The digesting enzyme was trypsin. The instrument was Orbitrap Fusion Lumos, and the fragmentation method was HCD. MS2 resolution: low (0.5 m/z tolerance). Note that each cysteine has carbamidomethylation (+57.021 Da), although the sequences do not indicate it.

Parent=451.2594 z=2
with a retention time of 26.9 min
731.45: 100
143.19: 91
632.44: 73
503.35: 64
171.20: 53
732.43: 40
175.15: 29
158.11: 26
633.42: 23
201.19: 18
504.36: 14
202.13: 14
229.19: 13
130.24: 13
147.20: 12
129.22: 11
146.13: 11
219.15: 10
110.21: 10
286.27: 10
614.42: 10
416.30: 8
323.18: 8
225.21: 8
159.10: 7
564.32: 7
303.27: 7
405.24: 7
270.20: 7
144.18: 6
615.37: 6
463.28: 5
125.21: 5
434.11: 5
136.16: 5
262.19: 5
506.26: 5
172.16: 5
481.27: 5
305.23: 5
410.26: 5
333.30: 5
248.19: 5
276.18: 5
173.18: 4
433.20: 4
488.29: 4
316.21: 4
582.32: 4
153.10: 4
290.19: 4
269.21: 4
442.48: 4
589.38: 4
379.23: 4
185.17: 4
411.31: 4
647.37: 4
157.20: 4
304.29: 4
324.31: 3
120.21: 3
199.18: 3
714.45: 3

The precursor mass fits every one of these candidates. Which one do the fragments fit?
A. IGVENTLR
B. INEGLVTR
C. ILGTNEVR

IGVENTLR, choice A.

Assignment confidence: 98%
Identified fragments:
a2+: 143.19
b2-H2O+: 153.10
y1-H2O+: 157.20
y1-NH3+: 158.11
b2+: 171.20
y1+: 175.15
b3+: 270.20
y4+: 503.35
y4+ 13C: 504.36
b6+: 614.42
y5+: 632.44
y5+ 13C: 633.42
y6-NH3+: 714.45
y6+: 731.45
y6+ 13C: 732.43